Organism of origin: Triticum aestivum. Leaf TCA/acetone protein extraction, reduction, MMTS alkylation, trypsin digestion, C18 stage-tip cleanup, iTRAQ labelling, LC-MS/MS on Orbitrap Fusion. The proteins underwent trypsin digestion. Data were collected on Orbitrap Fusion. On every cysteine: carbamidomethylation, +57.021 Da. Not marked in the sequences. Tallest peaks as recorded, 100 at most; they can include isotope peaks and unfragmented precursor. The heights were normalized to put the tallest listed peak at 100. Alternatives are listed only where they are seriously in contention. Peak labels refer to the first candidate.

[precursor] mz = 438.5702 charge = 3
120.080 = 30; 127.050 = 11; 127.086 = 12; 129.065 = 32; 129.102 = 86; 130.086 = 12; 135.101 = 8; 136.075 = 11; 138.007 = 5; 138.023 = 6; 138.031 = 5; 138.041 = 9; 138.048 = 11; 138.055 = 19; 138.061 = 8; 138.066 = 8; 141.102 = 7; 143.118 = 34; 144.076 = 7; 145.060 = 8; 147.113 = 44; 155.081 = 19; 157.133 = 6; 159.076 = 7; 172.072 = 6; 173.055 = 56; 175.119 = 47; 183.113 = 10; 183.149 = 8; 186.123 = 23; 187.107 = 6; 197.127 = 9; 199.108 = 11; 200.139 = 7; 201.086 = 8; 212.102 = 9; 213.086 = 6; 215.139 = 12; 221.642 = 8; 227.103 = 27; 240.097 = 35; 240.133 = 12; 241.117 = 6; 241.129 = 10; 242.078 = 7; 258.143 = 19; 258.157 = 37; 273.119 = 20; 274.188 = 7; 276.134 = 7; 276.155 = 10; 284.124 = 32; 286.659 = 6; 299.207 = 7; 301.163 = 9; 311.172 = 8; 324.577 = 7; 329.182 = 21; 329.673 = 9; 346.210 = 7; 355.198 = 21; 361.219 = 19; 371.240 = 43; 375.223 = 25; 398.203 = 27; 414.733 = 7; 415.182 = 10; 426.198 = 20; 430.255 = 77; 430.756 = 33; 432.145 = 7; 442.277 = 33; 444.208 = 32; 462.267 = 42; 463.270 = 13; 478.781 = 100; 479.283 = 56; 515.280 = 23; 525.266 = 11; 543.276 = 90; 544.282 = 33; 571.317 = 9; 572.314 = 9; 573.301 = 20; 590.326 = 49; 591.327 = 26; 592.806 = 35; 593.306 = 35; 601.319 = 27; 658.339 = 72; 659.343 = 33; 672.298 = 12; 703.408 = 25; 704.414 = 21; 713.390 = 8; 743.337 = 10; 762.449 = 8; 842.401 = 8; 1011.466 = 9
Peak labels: y1 at 147.113, y2 at 276.155, y3 at 375.223, y5 at 601.319, y5(2+) at 301.163, y6 at 658.339, y6(2+) at 329.673, y11(2+) at 593.306, b2 at 200.139, b3 at 329.182, b4 at 444.208, b5 at 543.276, y1-H2O at 129.102, y1-NH3 at 130.086, y2-H2O at 258.143, b2-NH3 at 183.113, b3-H2O at 311.172, b4-H2O at 426.198, b5-H2O at 525.266, a5 at 515.280, internal GPE at 284.124, internal AEDV at 415.182, b5 isotope at 544.282, y6 isotope at 659.343
Proposed peptides:
#1 KAEDVIGPEVEK (0.99)
Chemical formula: C57H96N14O21
Monoisotopic mass: 1312.6874 Da
Bonds covered: 10 of 11
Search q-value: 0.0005
Observed mass: 1312.689 Da
Residues the ladder does not order: P8-E9